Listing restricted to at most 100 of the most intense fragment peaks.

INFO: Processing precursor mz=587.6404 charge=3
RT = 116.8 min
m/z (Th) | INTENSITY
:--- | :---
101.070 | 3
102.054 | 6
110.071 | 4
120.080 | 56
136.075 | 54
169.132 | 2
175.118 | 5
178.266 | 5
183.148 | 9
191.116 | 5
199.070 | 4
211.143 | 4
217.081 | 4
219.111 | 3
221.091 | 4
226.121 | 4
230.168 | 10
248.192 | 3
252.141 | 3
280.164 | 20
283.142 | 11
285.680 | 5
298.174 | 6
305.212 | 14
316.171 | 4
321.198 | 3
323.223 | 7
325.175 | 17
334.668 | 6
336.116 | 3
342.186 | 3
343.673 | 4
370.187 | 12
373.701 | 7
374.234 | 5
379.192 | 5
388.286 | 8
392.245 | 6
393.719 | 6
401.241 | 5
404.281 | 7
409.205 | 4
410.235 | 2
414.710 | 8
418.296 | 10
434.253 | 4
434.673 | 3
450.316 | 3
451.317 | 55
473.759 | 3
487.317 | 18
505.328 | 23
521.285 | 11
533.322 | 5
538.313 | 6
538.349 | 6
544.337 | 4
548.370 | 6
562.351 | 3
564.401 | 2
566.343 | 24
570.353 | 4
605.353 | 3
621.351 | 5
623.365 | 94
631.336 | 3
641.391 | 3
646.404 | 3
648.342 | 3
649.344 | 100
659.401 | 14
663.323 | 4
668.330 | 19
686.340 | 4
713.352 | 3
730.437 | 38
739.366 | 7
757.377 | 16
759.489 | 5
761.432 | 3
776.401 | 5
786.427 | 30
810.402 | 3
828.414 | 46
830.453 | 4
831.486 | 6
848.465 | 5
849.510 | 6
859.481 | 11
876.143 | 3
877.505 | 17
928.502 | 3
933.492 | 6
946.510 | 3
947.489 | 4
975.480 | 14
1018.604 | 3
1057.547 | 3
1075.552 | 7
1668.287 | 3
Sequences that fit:
* (+304.21)-SLT(+79.97)AAFYGDK(+304.21) (0.65)
* (+304.21)-S(+79.97)LTAAFYGDK(+304.21) (0.25)
The site of the modification is ambiguous.
Measured neutral mass: 1759.899 Da
Peaks accounted for, taking the likeliest candidate: y(1) (451.32), y(2) (566.34), y(3) (623.37), y(4) (786.43), y(4)^2 (393.72), y(5) (933.49), b(1) (392.25), b(2) (505.33), b(3) (686.34), b(4) (757.38), b(5) (828.41), b(6) (975.48), y(3)-H2O (605.35), b(2)-H2O (487.32), b(3)-H2O (668.33), b(4)-H3PO4 (659.40), b(4)-H2O (739.37), b(5)-H3PO4 (730.44), b(5)-H2O (810.40), b(6)-H3PO4 (877.51), a(6) (947.49), internal-AF-CO (191.12), internal-AF (219.11), internal-YG (221.09), internal-YGD (336.12), F immonium (120.08), Y immonium (136.08), cleaved tag (305.21)

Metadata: Proteins were digested with trypsin. For these spectra the fragmentation method was HCD.